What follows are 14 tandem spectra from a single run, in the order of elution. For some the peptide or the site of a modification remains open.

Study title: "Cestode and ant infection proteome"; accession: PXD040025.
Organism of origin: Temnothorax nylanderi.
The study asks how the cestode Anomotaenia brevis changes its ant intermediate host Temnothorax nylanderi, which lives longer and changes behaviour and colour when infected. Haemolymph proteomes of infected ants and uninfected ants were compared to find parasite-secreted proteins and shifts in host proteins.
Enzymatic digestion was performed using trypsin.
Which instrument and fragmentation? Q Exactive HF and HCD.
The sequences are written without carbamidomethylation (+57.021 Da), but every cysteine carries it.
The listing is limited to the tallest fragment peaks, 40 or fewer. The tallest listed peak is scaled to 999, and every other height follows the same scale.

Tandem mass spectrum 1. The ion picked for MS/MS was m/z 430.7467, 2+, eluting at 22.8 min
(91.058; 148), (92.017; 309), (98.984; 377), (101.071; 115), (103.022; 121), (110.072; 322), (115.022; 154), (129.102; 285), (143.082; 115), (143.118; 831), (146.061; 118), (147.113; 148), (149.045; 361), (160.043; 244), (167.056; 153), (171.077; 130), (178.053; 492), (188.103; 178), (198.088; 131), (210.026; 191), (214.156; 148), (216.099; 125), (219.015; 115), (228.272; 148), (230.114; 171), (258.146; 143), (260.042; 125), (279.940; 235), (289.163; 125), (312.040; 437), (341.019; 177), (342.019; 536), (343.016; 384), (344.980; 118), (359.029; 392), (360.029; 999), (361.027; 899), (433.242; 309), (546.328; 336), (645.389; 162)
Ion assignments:
- 147.113: y1
- 433.242: y4
- 546.328: y5
- 645.389: y6
- 216.099: b2
- 129.102: y1-H2O
- 258.146: y2-NH3
- 198.088: b2-H2O
- 188.103: a2
- 101.071: imm Q
Best hit: NTVISAQK - strong, 90%
Elemental formula: C36H65N11O13 | Cleavages seen: 4 of 7 | Observed mass: 859.479 Da

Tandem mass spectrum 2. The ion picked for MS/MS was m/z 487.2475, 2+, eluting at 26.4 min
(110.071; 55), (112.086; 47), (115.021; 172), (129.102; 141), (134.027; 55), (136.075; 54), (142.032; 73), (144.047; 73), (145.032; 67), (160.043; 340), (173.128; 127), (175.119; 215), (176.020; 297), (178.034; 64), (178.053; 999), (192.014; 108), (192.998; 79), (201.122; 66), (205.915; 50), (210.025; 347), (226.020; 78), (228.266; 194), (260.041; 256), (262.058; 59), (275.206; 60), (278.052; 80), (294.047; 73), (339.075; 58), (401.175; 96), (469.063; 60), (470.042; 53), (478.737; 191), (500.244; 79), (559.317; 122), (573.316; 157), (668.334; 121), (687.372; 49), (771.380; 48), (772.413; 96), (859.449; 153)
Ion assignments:
- 175.119: y1
- 573.316: y5
- 401.175: b3
- 500.244: b4
- 668.334: b6
- 478.737: prec-NH3 2+
- 112.086: imm R-NH3
Best hit: REDVPAMR - very strong, 98%
Elemental formula: C39H68N14O13S | Cleavages seen: 4 of 7 | Observed mass: 972.480 Da

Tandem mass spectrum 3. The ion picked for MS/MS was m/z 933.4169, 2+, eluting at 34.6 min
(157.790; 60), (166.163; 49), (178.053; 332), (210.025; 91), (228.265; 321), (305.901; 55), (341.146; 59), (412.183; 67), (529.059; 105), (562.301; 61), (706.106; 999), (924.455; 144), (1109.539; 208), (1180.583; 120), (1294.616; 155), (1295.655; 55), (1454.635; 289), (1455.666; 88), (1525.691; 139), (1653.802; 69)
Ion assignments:
- 562.301: y5
- 924.455: y8
- 1109.539: y10
- 1180.583: y11
- 1294.616: y12
- 1454.635: y13
- 1525.691: y14
- 341.146: b3
- 412.183: b4
Best hit: DPQACNAGQAQYNSVSR - strong, 90%
Elemental formula: C74H116N26O29S | Cleavages seen: 7 of 16 | Observed mass: 1864.819 Da

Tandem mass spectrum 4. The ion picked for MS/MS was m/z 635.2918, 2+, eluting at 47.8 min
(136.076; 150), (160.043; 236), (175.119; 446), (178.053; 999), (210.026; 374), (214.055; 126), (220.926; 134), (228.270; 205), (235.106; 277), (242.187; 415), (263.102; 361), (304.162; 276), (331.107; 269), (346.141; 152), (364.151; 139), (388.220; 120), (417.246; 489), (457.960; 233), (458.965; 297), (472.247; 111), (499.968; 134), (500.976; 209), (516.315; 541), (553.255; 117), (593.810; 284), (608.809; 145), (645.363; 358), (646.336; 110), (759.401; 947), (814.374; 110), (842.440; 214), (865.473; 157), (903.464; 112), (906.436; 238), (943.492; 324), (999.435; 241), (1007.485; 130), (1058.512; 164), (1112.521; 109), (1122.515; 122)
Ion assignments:
- 175.119: y1
- 304.162: y2
- 417.246: y3
- 516.315: y4
- 645.363: y5
- 759.401: y6
- 906.436: y7
- 1007.485: y8
- 1122.515: y9
- 263.102: b2
- 364.151: b3
- 842.440: y7-CH4SO
- 943.492: y8-CH4SO
- 1058.512: y9-CH4SO
- 346.141: b3-H2O
- 235.106: a2
Best hit: FDTM(ox)NEVIER - very strong, 99%
Elemental formula: C53H84N14O20S | Cleavages seen: 9 of 9 | Observed mass: 1268.569 Da

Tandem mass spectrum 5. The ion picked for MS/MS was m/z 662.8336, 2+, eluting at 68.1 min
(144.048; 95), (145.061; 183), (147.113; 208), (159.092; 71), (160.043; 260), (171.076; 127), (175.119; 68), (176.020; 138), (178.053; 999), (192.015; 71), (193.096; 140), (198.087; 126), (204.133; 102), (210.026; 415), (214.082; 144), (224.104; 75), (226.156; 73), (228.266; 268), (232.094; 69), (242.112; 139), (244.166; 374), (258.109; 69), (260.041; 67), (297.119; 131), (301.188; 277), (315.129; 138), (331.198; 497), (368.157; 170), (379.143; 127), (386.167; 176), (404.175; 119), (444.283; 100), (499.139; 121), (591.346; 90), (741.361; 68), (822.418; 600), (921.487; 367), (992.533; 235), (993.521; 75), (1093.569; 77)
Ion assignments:
- 147.113: y1
- 244.166: y2
- 331.198: y3
- 444.283: y4
- 591.346: y5
- 822.418: y7
- 921.487: y8
- 992.533: y9
- 1093.569: y10
- 145.061: b2
- 232.094: b3
- 404.175: b5
- 226.156: y2-H2O
- 214.082: b3-H2O
- 315.129: b4-H2O
- 386.167: b5-H2O
- 379.143: int CAF
Best hit: SGSTAVCAFISPK - very strong, 99%
Elemental formula: C57H93N15O19S | Cleavages seen: 10 of 12 | Observed mass: 1323.653 Da

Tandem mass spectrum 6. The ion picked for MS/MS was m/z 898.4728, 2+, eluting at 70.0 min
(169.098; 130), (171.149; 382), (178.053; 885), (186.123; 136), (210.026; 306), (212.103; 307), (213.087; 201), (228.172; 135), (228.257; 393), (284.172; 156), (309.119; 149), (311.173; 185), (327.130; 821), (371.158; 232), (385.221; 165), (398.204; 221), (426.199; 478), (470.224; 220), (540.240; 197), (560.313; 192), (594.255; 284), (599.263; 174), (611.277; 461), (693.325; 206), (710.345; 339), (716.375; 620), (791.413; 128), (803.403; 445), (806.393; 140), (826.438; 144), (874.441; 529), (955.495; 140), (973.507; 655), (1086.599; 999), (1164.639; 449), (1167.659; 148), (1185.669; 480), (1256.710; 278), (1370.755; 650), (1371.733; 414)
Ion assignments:
- 284.172: y2
- 385.221: y3
- 716.375: y6
- 803.403: y7
- 874.441: y8
- 973.507: y9
- 1086.599: y10
- 1185.669: y11
- 1256.710: y12
- 1370.755: y13
- 213.087: b2
- 327.130: b3
- 426.199: b4
- 540.240: b5
- 611.277: b6
- 710.345: b7
- 955.495: y9-H2O
- 1167.659: y11-H2O
- 309.119: b3-H2O
- 594.255: b6-NH3
- 693.325: b7-NH3
- 806.393: b8-NH3
- 398.204: a4
- 169.098: int PA
- 212.103: int PN
- 311.173: int PNV
Best hit: DPNVNAVIVASPAYTHK - very strong, 99%
Elemental formula: C80H126N22O25 | Cleavages seen: 12 of 16 | Observed mass: 1794.931 Da

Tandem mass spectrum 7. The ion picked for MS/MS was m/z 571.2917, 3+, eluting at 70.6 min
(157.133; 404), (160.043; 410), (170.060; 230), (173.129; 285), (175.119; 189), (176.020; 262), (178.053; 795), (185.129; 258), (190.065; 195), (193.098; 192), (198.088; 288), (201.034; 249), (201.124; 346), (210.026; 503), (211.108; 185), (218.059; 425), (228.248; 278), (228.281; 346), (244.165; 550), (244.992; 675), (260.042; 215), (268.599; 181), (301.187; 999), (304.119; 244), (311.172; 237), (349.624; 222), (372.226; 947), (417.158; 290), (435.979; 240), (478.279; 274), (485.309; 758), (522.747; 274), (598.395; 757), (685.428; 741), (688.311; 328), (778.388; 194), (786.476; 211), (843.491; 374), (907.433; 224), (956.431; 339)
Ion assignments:
- 688.311: y6
- 478.279: b5
Best hit: HAVLGFSQALASMHDK - weak, 60%
Observed mass: 1710.853 Da

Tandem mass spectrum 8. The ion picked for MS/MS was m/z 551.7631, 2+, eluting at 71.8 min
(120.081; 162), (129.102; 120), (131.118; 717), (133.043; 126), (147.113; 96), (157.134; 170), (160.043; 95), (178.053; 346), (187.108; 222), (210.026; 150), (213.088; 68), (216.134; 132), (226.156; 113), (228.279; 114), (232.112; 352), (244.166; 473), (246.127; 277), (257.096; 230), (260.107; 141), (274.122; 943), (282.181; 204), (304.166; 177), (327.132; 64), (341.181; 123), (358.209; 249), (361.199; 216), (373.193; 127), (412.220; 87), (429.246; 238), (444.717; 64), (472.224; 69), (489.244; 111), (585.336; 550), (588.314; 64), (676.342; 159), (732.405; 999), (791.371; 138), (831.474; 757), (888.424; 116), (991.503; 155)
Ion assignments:
- 361.199: y2
- 676.342: y5
- 791.371: y6
- 888.424: y7
- 444.717: y7 2+
- 187.108: a2
Best hit: DVPDSIDWR - strong, 90%
Elemental formula: C48H71N13O17 | Cleavages seen: 4 of 8 | Observed mass: 1101.512 Da

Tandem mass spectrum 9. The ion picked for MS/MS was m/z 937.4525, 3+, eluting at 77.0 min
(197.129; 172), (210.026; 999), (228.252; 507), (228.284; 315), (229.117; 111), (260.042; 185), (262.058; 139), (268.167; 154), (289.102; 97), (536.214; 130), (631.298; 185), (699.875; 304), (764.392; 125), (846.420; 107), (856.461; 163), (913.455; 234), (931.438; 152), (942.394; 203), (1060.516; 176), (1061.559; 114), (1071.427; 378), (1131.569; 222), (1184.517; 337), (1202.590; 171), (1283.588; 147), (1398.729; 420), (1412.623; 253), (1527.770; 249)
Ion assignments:
- 631.298: y5
- 913.455: y8
- 1060.516: y9
- 1131.569: y10
- 1202.590: y11
- 1398.729: y13
- 699.875: y13 2+
- 1527.770: y14
- 764.392: y14 2+
- 942.394: b8
- 1071.427: b9
- 536.214: b9 2+
- 1184.517: b10
- 1283.588: b11
- 1412.623: b12
- 931.438: prec-H2O 3+
- 197.129: int PV
- 229.117: int VE
- 268.167: int PVA
Best hit: HTQTDTEEELVEPVAAFGPKPEEEK - strong, 90%
Elemental formula: C122H188N30O46 | Cleavages seen: 10 of 24 | Observed mass: 2809.336 Da

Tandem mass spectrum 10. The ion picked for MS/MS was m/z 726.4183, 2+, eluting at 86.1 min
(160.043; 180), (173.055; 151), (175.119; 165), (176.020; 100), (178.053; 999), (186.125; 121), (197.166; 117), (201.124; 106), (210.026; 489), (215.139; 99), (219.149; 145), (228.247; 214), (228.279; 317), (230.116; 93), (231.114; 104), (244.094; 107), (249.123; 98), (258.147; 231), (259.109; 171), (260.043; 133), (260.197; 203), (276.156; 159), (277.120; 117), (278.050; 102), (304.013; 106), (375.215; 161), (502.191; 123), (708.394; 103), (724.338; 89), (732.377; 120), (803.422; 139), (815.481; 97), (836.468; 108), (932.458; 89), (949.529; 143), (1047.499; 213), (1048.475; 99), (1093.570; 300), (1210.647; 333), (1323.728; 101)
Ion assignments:
- 260.197: y2
- 708.394: y6
- 949.529: y8
- 1210.647: y10
- 1323.728: y11
- 815.481: b7
- 1093.570: b9
Best hit: KINFIQAYDVLK - very strong, 99%
Elemental formula: C69H110N16O18 | Cleavages seen: 7 of 11 | Observed mass: 1450.822 Da

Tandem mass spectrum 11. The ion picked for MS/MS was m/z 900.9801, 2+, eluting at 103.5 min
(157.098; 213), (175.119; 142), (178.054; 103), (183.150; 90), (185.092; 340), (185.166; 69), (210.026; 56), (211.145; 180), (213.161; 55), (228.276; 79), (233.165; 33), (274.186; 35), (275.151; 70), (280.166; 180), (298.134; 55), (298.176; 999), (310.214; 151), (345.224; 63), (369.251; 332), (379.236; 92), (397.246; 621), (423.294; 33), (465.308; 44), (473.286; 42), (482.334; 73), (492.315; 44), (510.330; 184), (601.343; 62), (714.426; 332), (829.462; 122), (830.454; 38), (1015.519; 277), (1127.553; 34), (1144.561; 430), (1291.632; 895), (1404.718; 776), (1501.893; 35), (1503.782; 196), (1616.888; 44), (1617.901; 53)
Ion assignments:
- 175.119: y1
- 274.186: y2
- 345.224: y3
- 473.286: y4
- 601.343: y5
- 714.426: y6
- 829.462: y7
- 1015.519: y9
- 1144.561: y10
- 1291.632: y11
- 1404.718: y12
- 1503.782: y13
- 185.092: b2
- 298.176: b3
- 397.246: b4
- 510.330: b5
- 280.166: b3-H2O
- 379.236: b4-H2O
- 492.315: b5-H2O
- 157.098: a2
- 369.251: a4
- 482.334: a5
- 183.150: int PL-CO
- 185.166: int LV-CO
- 211.145: int PL
- 213.161: int LV
- 310.214: int PLV
Best hit: SPLVIFEDADLQQAVR - very strong, 99%
Elemental formula: C80H129N21O26 | Cleavages seen: 13 of 15 | Observed mass: 1799.946 Da

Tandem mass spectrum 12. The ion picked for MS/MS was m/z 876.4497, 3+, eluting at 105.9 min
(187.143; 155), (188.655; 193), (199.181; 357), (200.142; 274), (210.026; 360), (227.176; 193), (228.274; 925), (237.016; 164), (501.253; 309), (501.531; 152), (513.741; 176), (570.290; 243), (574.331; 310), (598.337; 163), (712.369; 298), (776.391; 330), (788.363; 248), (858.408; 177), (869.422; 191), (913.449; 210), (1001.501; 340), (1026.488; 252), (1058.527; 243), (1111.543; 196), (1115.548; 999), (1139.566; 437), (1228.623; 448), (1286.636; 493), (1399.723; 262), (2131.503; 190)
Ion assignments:
- 574.331: y6
- 776.391: y8
- 1001.501: y10
- 501.253: y10 2+
- 1058.527: y11
- 1115.548: y12
- 1228.623: y13
- 598.337: b5
- 712.369: b6
- 1026.488: b9
- 513.741: b9 2+
- 1139.566: b10
- 570.290: b10 2+
- 1286.636: b11
- 1399.723: b12
- 187.143: a2
- 199.181: int II-CO
- 227.176: int II
Best hit: TIFHVNPCGLFIIGGPQSDAGLTGR - strong, 90%
Elemental formula: C117H183N33O34S | Cleavages seen: 11 of 24 | Observed mass: 2626.327 Da

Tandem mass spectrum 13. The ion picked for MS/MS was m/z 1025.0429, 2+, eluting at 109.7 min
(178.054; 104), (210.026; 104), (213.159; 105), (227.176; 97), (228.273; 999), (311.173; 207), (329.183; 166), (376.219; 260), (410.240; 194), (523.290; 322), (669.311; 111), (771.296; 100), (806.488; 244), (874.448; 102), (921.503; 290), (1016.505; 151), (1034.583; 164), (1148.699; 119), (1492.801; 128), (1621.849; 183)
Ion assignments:
- 376.219: y3
- 523.290: y4
- 806.488: y7
- 921.503: y8
- 1034.583: y9
- 1492.801: y13
- 1621.849: y14
- 329.183: b4
- 311.173: b4-H2O
- 410.240: b5-H2O
- 227.176: int LI
Best hit: LGGTVEDTELIDGLIFTQK - strong, 90%
Elemental formula: C91H149N21O32 | Cleavages seen: 8 of 18 | Observed mass: 2048.071 Da

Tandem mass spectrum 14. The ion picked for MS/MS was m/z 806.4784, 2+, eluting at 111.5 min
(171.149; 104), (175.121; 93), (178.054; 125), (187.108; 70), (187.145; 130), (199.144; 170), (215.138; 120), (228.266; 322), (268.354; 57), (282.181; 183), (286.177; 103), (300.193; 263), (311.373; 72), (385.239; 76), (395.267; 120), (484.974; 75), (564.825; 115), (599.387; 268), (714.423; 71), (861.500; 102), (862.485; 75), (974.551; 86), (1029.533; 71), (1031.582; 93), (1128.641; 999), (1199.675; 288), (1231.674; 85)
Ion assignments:
- 175.121: y1
- 599.387: y5
- 714.423: y6
- 974.551: y8
- 1031.582: y9
- 1128.641: y10
- 564.825: y10 2+
- 1199.675: y11
- 199.144: b2
- 300.193: b3
- 282.181: b3-H2O
- 395.267: b4-H2O
- 171.149: a2
- 187.145: int TI-CO
- 215.138: int TI
- 286.177: int TIA
Best hit: VVTIAPGLFDTPLLR - very strong, 99%
Elemental formula: C76H126N18O20 | Cleavages seen: 9 of 14 | Observed mass: 1610.942 Da